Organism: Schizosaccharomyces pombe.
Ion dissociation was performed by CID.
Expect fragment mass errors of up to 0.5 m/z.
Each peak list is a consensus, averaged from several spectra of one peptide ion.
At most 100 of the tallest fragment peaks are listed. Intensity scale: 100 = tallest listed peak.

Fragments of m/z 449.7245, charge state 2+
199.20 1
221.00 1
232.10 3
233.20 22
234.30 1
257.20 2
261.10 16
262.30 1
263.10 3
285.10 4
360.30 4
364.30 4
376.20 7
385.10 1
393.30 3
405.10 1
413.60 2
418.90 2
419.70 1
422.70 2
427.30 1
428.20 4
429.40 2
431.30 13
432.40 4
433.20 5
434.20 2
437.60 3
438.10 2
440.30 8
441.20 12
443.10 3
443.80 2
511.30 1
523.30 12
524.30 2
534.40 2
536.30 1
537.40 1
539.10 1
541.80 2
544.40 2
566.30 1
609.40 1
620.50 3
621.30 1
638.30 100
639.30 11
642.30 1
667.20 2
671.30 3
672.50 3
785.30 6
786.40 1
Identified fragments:
638.30: y5
233.20: a2
261.10: b2
523.30: y4
639.30: y5 isotope
376.20: b3
785.30: y6
360.30: y3
393.30: y6 2+
232.10: y2
667.20: b5
524.30: y4 isotope
786.40: y6 isotope
Possible identities:
1. LFDYQGR (99%)
Modified residues: none
Chemical formula: C41H59N11O12
Calculated monoisotopic mass: 897.4345 Da
Intensity explained: 63%
Source protein: Probable NAD-specific glutamate dehydrogenase (gdh2, Q9USN5)
Organism: Schizosaccharomyces pombe
Residues the ladder does not order: G6-R7